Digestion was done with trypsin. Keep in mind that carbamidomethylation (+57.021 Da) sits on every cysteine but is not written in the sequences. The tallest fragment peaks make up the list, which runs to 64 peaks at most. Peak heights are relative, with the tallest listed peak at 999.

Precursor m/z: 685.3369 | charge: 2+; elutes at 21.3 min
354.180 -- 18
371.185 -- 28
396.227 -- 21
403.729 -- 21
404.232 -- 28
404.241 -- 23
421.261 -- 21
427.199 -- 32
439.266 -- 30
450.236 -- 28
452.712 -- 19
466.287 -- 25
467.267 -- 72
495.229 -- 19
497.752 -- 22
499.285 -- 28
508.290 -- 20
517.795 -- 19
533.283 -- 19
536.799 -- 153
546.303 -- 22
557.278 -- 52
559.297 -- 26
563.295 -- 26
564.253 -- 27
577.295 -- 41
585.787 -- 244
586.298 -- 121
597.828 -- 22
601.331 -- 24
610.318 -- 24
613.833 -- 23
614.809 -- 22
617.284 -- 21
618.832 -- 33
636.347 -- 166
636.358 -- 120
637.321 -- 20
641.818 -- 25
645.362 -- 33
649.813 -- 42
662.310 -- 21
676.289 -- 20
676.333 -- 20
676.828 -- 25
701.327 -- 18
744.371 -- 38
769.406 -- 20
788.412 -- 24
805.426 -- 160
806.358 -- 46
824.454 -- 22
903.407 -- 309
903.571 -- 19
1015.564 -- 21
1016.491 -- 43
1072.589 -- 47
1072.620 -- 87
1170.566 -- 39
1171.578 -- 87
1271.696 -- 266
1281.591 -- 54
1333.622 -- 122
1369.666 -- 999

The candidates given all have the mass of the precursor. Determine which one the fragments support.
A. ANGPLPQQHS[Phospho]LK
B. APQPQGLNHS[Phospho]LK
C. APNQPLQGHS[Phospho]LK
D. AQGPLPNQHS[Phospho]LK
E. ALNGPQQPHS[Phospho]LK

The peptide is AQGPLPNQHS[Phospho]LK (D).

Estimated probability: 0.99
Peaks accounted for:
- 427.20: y3
- 564.25: y4
- 806.36: y6
- 903.41: y7
- 1016.49: y8
- 557.28: y9++
- 1170.57: y10
- 585.79: y10++
- 649.81: y11++
- 354.18: b4
- 467.27: b5
- 805.43: y7-H3PO4
- 1015.56: y9-H3PO4
- 508.29: y9-H3PO4++
- 1072.59: y10-H3PO4
- 536.80: y10-H3PO4++
- 1281.59: y11-NH3
- 450.24: b5-NH3
- 546.30: b6-H2O
- 788.41: b8-H2O
- 563.30: b11-H3PO4++
- 439.27: a5
- 636.35: prec-H3PO4++
- 676.33: prec-H2O++
- 676.83: prec-NH3++
- 1369.67: prec